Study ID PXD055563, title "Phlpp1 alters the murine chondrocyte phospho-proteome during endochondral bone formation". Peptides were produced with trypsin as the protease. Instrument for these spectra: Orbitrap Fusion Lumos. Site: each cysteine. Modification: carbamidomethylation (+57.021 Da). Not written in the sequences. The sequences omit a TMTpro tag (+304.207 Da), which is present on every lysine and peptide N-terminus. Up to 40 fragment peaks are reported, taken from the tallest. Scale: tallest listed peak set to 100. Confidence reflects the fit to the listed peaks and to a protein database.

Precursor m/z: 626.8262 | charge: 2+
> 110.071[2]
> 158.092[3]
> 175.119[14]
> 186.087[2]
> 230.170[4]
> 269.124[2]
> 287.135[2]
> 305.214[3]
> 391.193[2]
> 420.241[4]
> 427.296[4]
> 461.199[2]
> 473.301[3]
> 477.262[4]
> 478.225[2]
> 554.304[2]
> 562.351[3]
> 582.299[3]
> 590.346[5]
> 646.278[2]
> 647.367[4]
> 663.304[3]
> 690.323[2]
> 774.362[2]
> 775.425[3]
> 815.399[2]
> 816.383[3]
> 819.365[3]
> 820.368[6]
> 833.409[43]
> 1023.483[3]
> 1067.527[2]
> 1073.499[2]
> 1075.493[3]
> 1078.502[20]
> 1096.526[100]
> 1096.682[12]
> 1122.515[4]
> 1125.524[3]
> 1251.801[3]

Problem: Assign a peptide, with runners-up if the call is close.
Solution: DGLGQSSER
Confidence: confident
Alternative assignments: none close

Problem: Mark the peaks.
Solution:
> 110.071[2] [unassigned]
> 158.092[3] [y1-NH3]
> 175.119[14] [y1]
> 186.087[2] [unassigned]
> 230.170[4] [unassigned]
> 269.124[2] [unassigned]
> 287.135[2] [y2-NH3]
> 305.214[3] [tag ion]
> 391.193[2] [y3]
> 420.241[4] [b1]
> 427.296[4] [unassigned]
> 461.199[2] [y4-NH3]
> 473.301[3] [unassigned]
> 477.262[4] [b2]
> 478.225[2] [y4]
> 554.304[2] [unassigned]
> 562.351[3] [a3]
> 582.299[3] [unassigned]
> 590.346[5] [b3]
> 646.278[2] [y6-NH3]
> 647.367[4] [b4]
> 663.304[3] [y6]
> 690.323[2] [unassigned]
> 774.362[2] [unassigned]
> 775.425[3] [b5]
> 815.399[2] [y8-H2O]
> 816.383[3] [y8-NH3]
> 819.365[3] [unassigned]
> 820.368[6] [unassigned]
> 833.409[43] [y8]
> 1023.483[3] [unassigned]
> 1067.527[2] [unassigned]
> 1073.499[2] [unassigned]
> 1075.493[3] [unassigned]
> 1078.502[20] [unassigned]
> 1096.526[100] [unassigned]
> 1096.682[12] [unassigned]
> 1122.515[4] [unassigned]
> 1125.524[3] [unassigned]
> 1251.801[3] [unassigned]